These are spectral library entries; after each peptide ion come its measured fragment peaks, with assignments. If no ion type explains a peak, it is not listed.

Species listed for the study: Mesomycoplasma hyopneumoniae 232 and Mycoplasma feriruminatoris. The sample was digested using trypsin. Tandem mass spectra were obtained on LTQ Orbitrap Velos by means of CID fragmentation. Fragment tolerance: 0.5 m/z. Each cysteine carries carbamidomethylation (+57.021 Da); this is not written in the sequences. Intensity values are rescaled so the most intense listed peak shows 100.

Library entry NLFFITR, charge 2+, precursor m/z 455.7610
- [200.08, 24] a2
- [228.08, 21] b2
- [276.05, 4] y2
- [375.19, 25] b3
- [376.23, 2] b3 isotope
- [389.28, 9] y3
- [390.26, 1] y3 isotope
- [522.22, 5] b4
- [523.37, 1] b4 isotope
- [536.31, 44] y4
- [537.30, 8] y4 isotope
- [635.43, 3] b5
- [683.42, 100] y5
- [684.40, 22] y5 isotope
ID confidence: 99%

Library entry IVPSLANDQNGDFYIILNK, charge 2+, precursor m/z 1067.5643
- [374.17, 3] y3
- [487.26, 6] y4
- [488.33, 1] y4 isotope
- [600.41, 2] y5
- [763.45, 3] y6
- [910.54, 3] y7
- [911.54, 1] y7 isotope
- [952.83, 8] y17-H2O^2
- [961.70, 100] y17^2
- [1307.74, 2] y11-NH3
- [1308.75, 1] y11-NH3 isotope
- [1324.67, 3] y11
- [1325.79, 2] y11 isotope
- [1439.86, 3] y12
- [1440.74, 2] y12 isotope
- [1534.74, 1] b14
- [1553.85, 4] y13
- [1554.82, 4] y13 isotope
- [1624.81, 4] y14
- [1625.81, 3] y14 isotope
- [1647.87, 2] b15
- [1648.84, 2] b15 isotope
- [1760.92, 3] b16
- [1761.95, 2] b16 isotope
ID confidence: 99%

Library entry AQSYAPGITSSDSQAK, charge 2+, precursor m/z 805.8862
- [432.28, 3] b4-H2O
- [503.20, 7] b5-H2O
- [521.32, 9] b5
- [545.75, 10] y11^2
- [581.43, 3] y12^2
- [635.38, 2] y6
- [706.58, 3] y14^2
- [722.37, 6] y7
- [823.39, 23] y8
- [824.48, 6] y8 isotope
- [936.49, 3] y9
- [993.53, 3] y10
- [994.53, 2] y10 isotope
- [1090.58, 100] y11
- [1091.54, 33] y11 isotope
- [1161.63, 14] y12
- [1162.61, 6] y12 isotope
- [1324.66, 3] y13
- [1325.70, 1] y13 isotope
- [1411.81, 7] y14
- [1412.73, 4] y14 isotope
ID confidence: 99%

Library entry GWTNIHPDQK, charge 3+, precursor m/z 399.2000
- [130.01, 4] y1-NH3
- [216.04, 9] a2
- [244.08, 15] b2
- [258.19, 3] y2-NH3
- [275.21, 5] y2
- [426.41, 6] y7^2
- [452.39, 10] b8-H2O^2
- [467.90, 5] y8-H2O^2
- [476.90, 100] y8^2
- [487.32, 2] y4
- [516.17, 2] b9-H2O^2
- [524.93, 27] b9^2
ID confidence: 99%

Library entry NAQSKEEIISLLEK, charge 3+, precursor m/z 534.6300
- [351.75, 14] y6^2
- [389.22, 6] y3
- [394.30, 8] b7^2
- [408.26, 7] y7^2
- [450.84, 23] b8^2
- [502.38, 15] y4
- [507.44, 11] b9^2
- [550.84, 5] b10^2
- [589.36, 79] y5
- [590.36, 13] y5 isotope
- [601.54, 8] y10^2
- [630.28, 13] a6
- [645.00, 50] y11^2
- [658.24, 5] b6
- [700.14, 42] y12-H2O^2
- [702.42, 66] y6
- [703.45, 15] y6 isotope
- [709.00, 100] y12^2
- [728.52, 5] b13^2
- [744.60, 11] y13^2
- [787.36, 29] b7
- [788.35, 7] b7 isotope
- [815.53, 7] y7
- [816.69, 5] y7 isotope
- [900.45, 22] b8
- [901.50, 11] b8 isotope
ID confidence: 99%

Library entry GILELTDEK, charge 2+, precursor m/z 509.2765
- [171.10, 11] b2
- [258.19, 11] y2-H2O
- [276.12, 15] y2
- [284.14, 16] b3
- [385.28, 5] a4
- [391.22, 21] y3
- [392.32, 3] y3 isotope
- [395.28, 7] b4-H2O
- [413.20, 21] b4
- [415.22, 8] y7-H2O^2
- [424.25, 100] y7^2
- [474.23, 6] y4-H2O
- [526.33, 12] b5
- [587.30, 8] y5-H2O
- [605.31, 60] y5
- [606.31, 7] y5 isotope
- [627.29, 19] b6
- [628.39, 4] b6 isotope
- [716.40, 6] y6-H2O
- [724.40, 4] b7-H2O
- [734.36, 64] y6
- [735.41, 8] y6 isotope
- [742.47, 6] b7
- [829.42, 5] y7-H2O
- [847.44, 82] y7
- [848.45, 15] y7 isotope
- [871.55, 6] b8
ID confidence: 99%